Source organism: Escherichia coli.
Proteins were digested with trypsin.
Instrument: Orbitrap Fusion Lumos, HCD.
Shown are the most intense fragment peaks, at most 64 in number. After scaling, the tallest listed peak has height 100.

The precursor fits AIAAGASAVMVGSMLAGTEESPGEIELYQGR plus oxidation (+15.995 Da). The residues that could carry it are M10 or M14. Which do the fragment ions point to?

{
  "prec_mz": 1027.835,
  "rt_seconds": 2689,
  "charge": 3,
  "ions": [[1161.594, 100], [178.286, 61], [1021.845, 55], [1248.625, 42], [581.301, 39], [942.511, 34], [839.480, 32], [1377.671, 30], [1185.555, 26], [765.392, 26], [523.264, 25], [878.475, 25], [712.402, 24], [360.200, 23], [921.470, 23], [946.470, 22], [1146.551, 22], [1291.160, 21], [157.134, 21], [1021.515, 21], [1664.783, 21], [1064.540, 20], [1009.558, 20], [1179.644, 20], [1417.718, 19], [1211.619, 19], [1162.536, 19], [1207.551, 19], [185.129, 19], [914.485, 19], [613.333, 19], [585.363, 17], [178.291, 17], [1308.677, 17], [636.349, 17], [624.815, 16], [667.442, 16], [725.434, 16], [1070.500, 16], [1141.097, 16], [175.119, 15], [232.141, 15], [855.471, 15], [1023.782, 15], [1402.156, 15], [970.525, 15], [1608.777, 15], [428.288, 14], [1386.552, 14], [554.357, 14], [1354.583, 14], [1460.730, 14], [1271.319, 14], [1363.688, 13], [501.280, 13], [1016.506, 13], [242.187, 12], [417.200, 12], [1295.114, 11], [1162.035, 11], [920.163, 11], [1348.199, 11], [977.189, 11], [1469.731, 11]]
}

The peptide is AIAAGASAVMVGSM[+15.9949]LAGTEESPGEIELYQGR; the site is M14. The evidence from b11 at 942.511 and y20++ at 1070.500 fits M14 and not M10.

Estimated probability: 95%
Assigned peaks: 157.134 (a2), 175.119 (y1), 185.129 (b2), 232.141 (y2), 360.200 (y3), 523.264 (y4), 581.301 (y10++), 613.333 (b8), 624.815 (y11++), 636.349 (y5), 712.402 (b9), 765.392 (y6), 878.475 (y7), 942.511 (b11), 1064.540 (y9), 1070.500 (y20++), 1161.594 (y10), 1185.555 (y22++), 1248.625 (y11), 1377.671 (y12), 1417.718 (b16), 1664.783 (y15)